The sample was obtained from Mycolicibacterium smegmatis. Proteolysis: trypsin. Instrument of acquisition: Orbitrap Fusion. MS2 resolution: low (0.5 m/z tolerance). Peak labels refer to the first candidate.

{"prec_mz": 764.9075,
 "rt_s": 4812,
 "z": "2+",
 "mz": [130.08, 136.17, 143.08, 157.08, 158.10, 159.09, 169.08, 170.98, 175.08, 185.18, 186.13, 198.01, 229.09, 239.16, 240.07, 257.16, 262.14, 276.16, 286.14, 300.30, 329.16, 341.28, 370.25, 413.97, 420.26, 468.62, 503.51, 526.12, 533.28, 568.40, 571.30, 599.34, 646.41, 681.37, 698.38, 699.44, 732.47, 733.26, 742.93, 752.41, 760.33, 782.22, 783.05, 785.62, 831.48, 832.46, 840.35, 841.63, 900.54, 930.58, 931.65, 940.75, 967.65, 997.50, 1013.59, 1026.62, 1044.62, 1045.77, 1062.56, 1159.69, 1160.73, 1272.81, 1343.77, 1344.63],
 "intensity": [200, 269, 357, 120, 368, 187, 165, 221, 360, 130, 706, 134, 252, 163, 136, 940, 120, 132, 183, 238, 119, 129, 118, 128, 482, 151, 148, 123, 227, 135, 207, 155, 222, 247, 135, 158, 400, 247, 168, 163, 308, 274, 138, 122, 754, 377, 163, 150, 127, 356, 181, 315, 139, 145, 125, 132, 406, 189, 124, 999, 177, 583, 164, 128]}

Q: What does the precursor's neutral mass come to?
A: 1527.800 Da; that is (m/z − 1.00728) times 2.

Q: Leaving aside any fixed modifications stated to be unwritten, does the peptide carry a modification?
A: Negative.

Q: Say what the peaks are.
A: {"y1": 175.08, "y2": 262.14, "y4": 420.26, "y5": 533.28, "y6": 646.41, "y7": 760.33, "y8": 831.48, "y9": 930.58, "y10": 1044.62, "y11": 1159.69, "y12": 1272.81, "y13": 1343.77, "b2": 186.13, "b3": 257.16, "b4": 370.25, "b6": 599.34, "b7": 698.38, "y1-H2O": 157.08, "y10-H2O": 1026.62, "b2-NH3": 169.08, "b3-H2O": 239.16, "b7-NH3": 681.37, "b8-NH3": 752.41, "a2": 158.10, "a3": 229.09, "a6": 571.30, "y8 isotope": 832.46, "y9 isotope": 931.65, "y10 isotope": 1045.77, "y11 isotope": 1160.73, "y13 isotope": 1344.63}

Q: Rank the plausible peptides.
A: NAAIDNVANLLGTSR (near certain)

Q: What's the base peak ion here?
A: m/z: 1159.69 | Ion: y11 | Description: the last 11 residues (DNVANLLGTSR), charge 1+

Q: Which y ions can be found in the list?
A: y1, y2, y4, y5, y6, y7, y8, y9, y10, y11, y12 and y13.

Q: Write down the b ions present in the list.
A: b2, b3, b4, b6 and b7.